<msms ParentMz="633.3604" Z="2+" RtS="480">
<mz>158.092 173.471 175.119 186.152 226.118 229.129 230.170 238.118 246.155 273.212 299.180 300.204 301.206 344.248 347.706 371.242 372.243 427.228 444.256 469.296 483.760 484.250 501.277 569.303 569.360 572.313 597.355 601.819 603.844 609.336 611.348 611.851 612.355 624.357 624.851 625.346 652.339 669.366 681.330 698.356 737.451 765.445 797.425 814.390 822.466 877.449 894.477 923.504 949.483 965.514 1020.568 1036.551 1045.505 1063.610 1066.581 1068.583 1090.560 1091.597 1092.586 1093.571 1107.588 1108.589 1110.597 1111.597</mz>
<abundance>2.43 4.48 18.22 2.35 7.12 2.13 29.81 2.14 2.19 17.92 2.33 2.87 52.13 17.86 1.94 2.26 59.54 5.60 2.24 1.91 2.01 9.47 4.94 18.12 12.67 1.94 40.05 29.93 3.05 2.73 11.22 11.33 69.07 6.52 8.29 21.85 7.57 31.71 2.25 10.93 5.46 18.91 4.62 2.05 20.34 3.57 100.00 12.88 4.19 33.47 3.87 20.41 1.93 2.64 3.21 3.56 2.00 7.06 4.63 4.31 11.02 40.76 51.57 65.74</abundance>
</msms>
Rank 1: (+229.16)-AAPQPAGPTAR (confidence 99%)
PTMs: a TMT 6/10/11-plex tag on the N-terminus
Elemental formula: C52[13C]4H93N16[15N]O16
Precursor error: -2.2 ppm
Matched intensity: 56%
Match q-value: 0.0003
Taxon: Chaetomium thermophilum
Precursor neutral mass: 1264.706 Da
Order not fixed by the main ion series: P8-T9
Peak labels:
  158.092 y1-NH3
  175.119 y1
  226.118 PQ internal
  229.129 y2-NH3
  230.170 tag ion
  246.155 y2
  273.212 a1
  301.206 b1
  344.248 a2
  372.243 b2
  427.228 y4-NH3
  444.256 y4
  469.296 b3
  484.250 y5-NH3
  501.277 y5
  569.360 a4
  572.313 y6
  597.355 b4
  624.357 p-H2O++
  624.851 p-NH3++
  652.339 y7-NH3
  669.366 y7
  737.451 a6
  765.445 b6
  797.425 y8
  822.466 b7
  877.449 y9-NH3
  894.477 y9
  965.514 y10
  1020.568 b9
  1063.610 a10
  1091.597 b10

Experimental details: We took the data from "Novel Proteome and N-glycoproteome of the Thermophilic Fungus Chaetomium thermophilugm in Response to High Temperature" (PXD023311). Biological source: Thermochaetoides thermophila. Sample details: strain: CGMCC 3.17990; material: mycelium; medium: CCM medium; time: 3 days growth; temperature: 30, 50 and 55 °C mixed in one TMT set; fraction: 8. Digestion was done with trypsin. Fragmentation was carried out by HCD, with Q Exactive Plus as the instrument.